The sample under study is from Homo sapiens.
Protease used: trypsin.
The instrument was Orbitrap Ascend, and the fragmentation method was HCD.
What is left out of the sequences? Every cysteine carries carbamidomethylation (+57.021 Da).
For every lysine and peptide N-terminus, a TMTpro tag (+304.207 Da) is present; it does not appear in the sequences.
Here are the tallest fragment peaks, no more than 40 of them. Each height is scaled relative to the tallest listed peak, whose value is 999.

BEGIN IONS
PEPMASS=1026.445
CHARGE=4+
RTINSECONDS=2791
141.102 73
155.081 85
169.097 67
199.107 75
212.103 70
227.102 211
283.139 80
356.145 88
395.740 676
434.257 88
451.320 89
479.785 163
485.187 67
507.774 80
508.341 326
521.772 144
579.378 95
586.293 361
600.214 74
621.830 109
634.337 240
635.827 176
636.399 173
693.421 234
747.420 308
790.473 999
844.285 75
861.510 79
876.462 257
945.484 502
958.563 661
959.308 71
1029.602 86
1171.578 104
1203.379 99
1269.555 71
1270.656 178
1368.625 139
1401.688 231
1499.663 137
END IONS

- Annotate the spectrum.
  451.320: y1, 508.341: y2, 579.378: y3, 636.399: y4, 693.421: y5, 790.473: y6, 395.740: y6++, 861.510: y7, 958.563: y8, 479.785: y8++, 1029.602: y9, 434.257: b1, 634.337: b3, 747.420: b4, 876.462: b5, 1269.555: b8, 1368.625: b9, 1499.663: b10, 635.827: y11-NH3++, 945.484: b6-H3PO4, 1171.578: b8-H3PO4, 1270.656: b9-H3PO4, 1401.688: b10-H3PO4, 141.102: internal AP-CO, 155.081: internal PG, 169.097: internal AP, 199.107: internal PE-CO, 212.103: internal PGG, 227.102: internal PE, 283.139: internal APGG, 356.145: internal PEE, 485.187: internal PEEE, 600.214: internal PEEED

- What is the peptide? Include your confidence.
  EAELES[+79.9663]PEVMPEEEDEDDEDGGEEAPAPGGAGK - very strong

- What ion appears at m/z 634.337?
  m/z 634.337 is assigned as b3, that is, the first 3 residues (EAE), charge 1+.